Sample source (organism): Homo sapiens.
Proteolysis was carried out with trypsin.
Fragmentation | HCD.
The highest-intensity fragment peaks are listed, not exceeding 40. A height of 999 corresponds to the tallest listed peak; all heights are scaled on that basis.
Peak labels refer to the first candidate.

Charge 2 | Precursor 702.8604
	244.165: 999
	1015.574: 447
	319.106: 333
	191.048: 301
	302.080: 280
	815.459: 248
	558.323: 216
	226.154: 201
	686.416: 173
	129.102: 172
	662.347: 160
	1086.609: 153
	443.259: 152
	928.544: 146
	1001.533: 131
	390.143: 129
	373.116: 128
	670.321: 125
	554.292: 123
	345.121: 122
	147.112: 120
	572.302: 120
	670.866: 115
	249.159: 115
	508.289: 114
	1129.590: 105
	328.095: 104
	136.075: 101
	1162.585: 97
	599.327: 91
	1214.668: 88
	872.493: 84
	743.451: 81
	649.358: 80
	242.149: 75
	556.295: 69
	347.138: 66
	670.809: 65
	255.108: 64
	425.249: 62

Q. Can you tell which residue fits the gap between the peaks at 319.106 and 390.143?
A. The spacing of 71.037 matches alanine (A), whose residue mass is 71.037.

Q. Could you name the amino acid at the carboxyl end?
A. It is lysine (K).

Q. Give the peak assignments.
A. 147.112: y_1 +K, 244.165: y_2 +P, 558.323: y_6, 686.416: y_7 +K, 815.459: y_8 +E, 928.544: y_9 +I, 1015.574: y_10 +S, 508.289: y_10++, 1086.609: y_11 +A, 1214.668: y_12 +Q, 191.048: b_1 +(+43.01)-M(+15.99), 319.106: b_2 +Q, 390.143: b_3 +A, 129.102: y_1-H2O, 226.154: y_2-H2O, 599.327: y_12-NH3++, 255.108: b_2-CH4SO, 302.080: b_2-NH3, 373.116: b_3-NH3

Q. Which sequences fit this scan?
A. (+43.01)-M(+15.99)QASIEKGGSLPK
Certainty: 99%

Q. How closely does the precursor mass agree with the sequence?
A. Referenced to the computed m/z of 702.8612, the error is -1.2 ppm.

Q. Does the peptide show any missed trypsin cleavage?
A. Yes: after K7 (1 in all).